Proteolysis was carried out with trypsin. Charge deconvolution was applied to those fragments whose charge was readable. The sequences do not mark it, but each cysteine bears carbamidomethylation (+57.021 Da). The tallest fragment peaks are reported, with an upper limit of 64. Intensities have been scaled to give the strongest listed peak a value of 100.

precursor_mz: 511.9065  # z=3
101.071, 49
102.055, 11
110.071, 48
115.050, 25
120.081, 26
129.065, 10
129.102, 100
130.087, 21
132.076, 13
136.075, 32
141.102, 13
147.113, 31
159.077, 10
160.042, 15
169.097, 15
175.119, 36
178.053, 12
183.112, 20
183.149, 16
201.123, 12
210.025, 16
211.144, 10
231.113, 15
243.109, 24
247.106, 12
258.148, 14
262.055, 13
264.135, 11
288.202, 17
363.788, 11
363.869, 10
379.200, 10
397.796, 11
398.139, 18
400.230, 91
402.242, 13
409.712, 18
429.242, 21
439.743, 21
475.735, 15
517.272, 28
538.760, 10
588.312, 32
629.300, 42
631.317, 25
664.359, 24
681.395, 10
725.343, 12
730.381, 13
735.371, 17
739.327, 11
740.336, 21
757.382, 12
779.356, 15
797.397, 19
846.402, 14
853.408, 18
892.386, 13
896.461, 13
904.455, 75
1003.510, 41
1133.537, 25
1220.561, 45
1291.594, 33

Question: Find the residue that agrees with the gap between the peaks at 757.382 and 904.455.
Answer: The peaks are 147.073 apart, matching phenylalanine (F) with residue mass 147.068.

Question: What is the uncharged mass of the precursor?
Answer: That works out to 1532.698 Da: (m/z − 1.00728) × 3.

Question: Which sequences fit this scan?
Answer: GGQASGGN(deam)FKNDPQR (98%)

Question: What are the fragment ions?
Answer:
  400.230 y3
  904.455 y7
  101.071 imm(Q)
  1220.561 y11
  629.300 y5
  175.119 y1
  1291.594 y12
  120.081 imm(F)
  1133.537 y10
  115.050 b2
  243.109 b3
  757.382 y6
  379.200 y6++
  538.760 y9++

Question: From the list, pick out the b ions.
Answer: b2 and b3.